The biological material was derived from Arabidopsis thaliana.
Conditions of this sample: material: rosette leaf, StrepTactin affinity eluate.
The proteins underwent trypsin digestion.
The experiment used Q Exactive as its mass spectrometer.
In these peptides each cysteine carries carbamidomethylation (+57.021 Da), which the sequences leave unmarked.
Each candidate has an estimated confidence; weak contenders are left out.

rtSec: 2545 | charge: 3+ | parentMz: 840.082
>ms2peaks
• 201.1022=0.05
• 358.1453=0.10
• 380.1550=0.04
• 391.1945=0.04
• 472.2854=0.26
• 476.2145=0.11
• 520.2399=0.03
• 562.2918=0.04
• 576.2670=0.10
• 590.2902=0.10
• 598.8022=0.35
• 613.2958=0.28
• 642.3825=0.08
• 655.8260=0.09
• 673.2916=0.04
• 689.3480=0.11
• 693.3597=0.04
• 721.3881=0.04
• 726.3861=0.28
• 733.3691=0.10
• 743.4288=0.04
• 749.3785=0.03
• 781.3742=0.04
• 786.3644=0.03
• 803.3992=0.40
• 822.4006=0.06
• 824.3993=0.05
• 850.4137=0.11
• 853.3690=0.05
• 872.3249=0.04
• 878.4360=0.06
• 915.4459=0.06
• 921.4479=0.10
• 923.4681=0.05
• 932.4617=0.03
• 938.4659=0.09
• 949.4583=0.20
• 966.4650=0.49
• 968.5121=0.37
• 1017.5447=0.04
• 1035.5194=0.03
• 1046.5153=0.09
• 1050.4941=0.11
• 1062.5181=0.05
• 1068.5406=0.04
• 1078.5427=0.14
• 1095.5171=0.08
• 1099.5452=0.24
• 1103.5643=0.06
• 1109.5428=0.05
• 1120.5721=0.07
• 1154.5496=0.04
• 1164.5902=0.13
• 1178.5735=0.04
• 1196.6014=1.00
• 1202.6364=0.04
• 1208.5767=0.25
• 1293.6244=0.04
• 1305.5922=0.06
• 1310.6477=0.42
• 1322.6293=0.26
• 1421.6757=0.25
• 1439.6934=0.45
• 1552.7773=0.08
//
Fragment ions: [(613.2958, "y5"), (726.3861, "y6 +I"), (968.5121, "y8 +EI"), (1099.5452, "y9 +M"), (1196.6014, "y10 +P"), (598.8022, "y10^2+"), (1310.6477, "y11 +N"), (655.8260, "y11^2+"), (1439.6934, "y12 +E"), (1552.7773, "y13 +L"), (915.4459, "y15^2+ +NY"), (1046.5153, "y17^2+ +YV"), (1154.5496, "y19^2+ +SE"), (590.2902, "b5"), (689.3480, "b6 +V"), (803.3992, "b7 +N"), (966.4650, "b8 +Y"), (1208.5767, "b10 +LE"), (1322.6293, "b11 +N"), (1293.6244, "y11-NH3"), (1421.6757, "y12-H2O"), (786.3644, "b7-NH3"), (1062.5181, "b9-NH3"), (1305.5922, "b11-NH3"), (562.2918, "a5"), (938.4659, "a8"), (358.1453, "PME internal"), (520.2399, "NYLE internal"), (576.2670, "PSEYV internal")]
Candidate: LPSEYVNYLENPMEIIHEAEK [firm]
Theoretical neutral mass: 2517.2097 Da | Explained intensity: 71% | Bonds covered: 13 of 20 | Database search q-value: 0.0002 | Residues the ladder does not order: L1-P2, S3-E4, E14-I15, H17-K21